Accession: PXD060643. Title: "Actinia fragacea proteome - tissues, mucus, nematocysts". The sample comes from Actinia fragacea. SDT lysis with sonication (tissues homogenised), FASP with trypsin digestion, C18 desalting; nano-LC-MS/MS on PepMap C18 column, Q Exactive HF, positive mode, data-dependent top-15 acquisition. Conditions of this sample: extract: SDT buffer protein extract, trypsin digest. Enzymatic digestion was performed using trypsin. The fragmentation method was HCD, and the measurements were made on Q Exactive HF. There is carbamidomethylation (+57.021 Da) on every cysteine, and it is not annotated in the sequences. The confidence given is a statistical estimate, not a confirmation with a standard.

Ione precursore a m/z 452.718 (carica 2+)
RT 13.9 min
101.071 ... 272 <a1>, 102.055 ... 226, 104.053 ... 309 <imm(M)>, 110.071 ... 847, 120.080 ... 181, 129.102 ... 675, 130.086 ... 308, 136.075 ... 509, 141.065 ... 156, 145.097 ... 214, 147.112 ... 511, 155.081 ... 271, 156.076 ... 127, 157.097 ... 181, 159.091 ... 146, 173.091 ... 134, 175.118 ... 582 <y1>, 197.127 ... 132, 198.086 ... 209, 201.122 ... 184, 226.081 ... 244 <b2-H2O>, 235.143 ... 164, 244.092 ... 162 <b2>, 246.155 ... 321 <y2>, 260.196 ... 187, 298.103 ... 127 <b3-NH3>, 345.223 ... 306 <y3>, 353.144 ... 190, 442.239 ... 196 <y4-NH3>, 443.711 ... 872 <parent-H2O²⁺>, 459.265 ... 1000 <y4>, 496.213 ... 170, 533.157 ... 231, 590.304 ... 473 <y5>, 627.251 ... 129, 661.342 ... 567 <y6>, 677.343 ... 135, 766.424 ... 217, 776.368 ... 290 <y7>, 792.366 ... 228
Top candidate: QDAMNVAR
How sure: very strong, 99%
Competing matches: none close
Formula: C35H61N13O13S | Calculated monoisotopic mass: 903.4233 Da | Explained intensity: 46% | Bond coverage: 7 of 7 | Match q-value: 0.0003 | Source protein: T-complex protein 1 subunit gamma (LOC116306122, A0A6P8IY04) | Neutral mass: 903.421 Da | Peptide ends: one end was not made by the enzyme